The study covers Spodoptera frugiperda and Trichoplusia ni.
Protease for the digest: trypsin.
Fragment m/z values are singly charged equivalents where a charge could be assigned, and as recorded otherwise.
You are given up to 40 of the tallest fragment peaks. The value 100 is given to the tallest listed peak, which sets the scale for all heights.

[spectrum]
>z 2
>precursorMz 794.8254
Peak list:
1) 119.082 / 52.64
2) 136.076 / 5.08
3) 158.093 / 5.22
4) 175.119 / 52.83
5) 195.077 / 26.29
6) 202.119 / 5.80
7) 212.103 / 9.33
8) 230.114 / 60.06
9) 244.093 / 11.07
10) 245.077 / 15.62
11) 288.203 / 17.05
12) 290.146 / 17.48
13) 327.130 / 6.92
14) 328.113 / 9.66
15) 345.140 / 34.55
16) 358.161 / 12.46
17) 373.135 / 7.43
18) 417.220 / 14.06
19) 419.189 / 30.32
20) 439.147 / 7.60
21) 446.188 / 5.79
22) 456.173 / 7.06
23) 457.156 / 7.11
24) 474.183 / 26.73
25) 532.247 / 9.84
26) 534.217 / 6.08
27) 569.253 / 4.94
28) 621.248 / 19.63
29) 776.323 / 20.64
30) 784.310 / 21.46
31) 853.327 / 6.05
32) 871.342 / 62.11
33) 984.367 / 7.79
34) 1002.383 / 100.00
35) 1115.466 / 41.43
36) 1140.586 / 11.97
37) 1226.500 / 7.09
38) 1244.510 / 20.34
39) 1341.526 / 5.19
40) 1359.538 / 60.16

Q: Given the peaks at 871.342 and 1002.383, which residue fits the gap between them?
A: Delta = 131.041; match: methionine (M) (residue mass 131.040).

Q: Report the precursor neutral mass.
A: 1587.636 Da [(m/z − 1.00728) × 2].

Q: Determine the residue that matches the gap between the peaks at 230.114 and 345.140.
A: Gap: 115.026 | Match: aspartate (D) | Residue mass: 115.027

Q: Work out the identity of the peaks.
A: 175.12 y1 +R | 290.15 y2 +D | 419.19 y3 +E | 534.22 y4 +D | 621.25 y5 +S | 784.31 y6 +Y | 871.34 y7 +S | 1002.38 y8 +M | 1115.47 y9 +I | 1244.51 y10 +E | 1359.54 y11 +D | 230.11 b2 +TQ | 345.14 b3 +D | 474.18 b4 +E | 158.09 y1-NH3 | 853.33 y7-H2O | 984.37 y8-H2O | 1226.50 y10-H2O | 1341.53 y11-H2O | 212.10 b2-H2O | 327.13 b3-H2O | 328.11 b3-NH3 | 456.17 b4-H2O | 457.16 b4-NH3 | 569.25 b5-H2O | 202.12 a2 | 446.19 a4 | 244.09 QD internal | 245.08 DE internal | 358.16 DEI internal | 373.14 QDE internal | 136.08 imm(Y)

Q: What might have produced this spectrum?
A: TQDEIMSYSDEDR
Probability correct: 0.99